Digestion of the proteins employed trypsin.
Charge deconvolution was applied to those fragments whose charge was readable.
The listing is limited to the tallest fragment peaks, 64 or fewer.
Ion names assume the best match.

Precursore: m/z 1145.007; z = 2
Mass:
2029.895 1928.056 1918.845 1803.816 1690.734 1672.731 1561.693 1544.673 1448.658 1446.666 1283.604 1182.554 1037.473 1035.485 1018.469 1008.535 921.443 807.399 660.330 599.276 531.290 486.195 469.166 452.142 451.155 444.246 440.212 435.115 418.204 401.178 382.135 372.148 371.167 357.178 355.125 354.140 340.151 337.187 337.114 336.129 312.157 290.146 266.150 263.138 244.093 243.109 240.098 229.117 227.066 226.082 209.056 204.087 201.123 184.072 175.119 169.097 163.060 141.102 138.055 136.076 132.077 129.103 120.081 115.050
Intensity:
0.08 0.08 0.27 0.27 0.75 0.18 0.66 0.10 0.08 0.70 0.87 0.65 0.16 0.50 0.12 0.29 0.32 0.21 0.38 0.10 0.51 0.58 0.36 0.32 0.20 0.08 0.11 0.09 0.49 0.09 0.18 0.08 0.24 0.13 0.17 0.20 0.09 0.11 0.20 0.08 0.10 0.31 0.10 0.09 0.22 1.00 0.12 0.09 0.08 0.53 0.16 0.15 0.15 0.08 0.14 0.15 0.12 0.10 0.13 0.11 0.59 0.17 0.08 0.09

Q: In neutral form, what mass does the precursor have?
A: 2287.999 Da, found by subtracting 1.00728 from the m/z and multiplying the difference by 2.

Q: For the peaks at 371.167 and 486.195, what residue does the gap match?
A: The gap is 115.028, which matches aspartate (D), residue mass 115.027.

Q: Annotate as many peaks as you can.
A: y2 at 290.146; y3 at 418.204; y4 at 531.290; y5 at 660.330; y6 at 807.399; y7 at 921.443; y8 at 1035.485; y9 at 1182.554; y10 at 1283.604; y11 at 1446.666; y12 at 1561.693; y13 at 1690.734; y14 at 1803.816; y15 at 1918.845; b2 at 243.109; b3 at 371.167; b4 at 486.195; b5 at 599.276; y3-17 at 401.178; y12-17 at 1544.673; y13-18 at 1672.731; y16-17 at 2029.895; b2-17 at 226.082; b3-17 at 354.140; b4-17 at 469.166; DI-28 internal at 201.123; DI internal at 229.117; QD internal at 244.093; QDI internal at 357.178; F immonium at 120.081; Y immonium at 136.076

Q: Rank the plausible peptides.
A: NQQDIEDYTFNNFEIQRD - confident

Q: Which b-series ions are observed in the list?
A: b2, b3, b4 and b5.

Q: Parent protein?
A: Acylphosphatase (LOC118276276, A0A2H1V3B6, Spodoptera frugiperda), residues 102 to 119.

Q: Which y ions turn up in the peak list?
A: y2, y3, y4, y5, y6, y7, y8, y9, y10, y11, y12, y13, y14 and y15.